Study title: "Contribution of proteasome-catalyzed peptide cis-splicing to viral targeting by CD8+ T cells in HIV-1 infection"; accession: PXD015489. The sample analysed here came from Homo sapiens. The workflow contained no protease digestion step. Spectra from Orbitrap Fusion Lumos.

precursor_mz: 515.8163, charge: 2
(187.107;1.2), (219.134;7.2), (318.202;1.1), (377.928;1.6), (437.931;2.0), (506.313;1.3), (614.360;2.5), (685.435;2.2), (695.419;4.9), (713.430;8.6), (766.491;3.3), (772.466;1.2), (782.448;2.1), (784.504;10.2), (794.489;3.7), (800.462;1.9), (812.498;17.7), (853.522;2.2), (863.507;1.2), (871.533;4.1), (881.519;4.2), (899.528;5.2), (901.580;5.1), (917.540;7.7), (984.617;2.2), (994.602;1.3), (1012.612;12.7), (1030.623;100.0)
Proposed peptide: ELRSKVVSL (prob. 0.99)
Mods: none
Chemical formula: C45H83N13O14
Share of listed intensity explained: 81%
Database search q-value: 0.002
Protein match: Brefeldin A-inhibited guanine nucleotide-exchange protein 2 (ARFGEF2, Q9Y6D5)
Position in protein: 400-408
Organism: Homo sapiens
Precursor neutral mass: 1029.618 Da
What each peak is: 219.13: y2, 318.20: y3, 901.58: y8, 614.36: b5, 713.43: b6, 812.50: b7, 899.53: b8, 695.42: b6-H2O, 794.49: b7-H2O, 881.52: b8-H2O, 685.44: a6, 784.50: a7, 871.53: a8, 1030.62: parent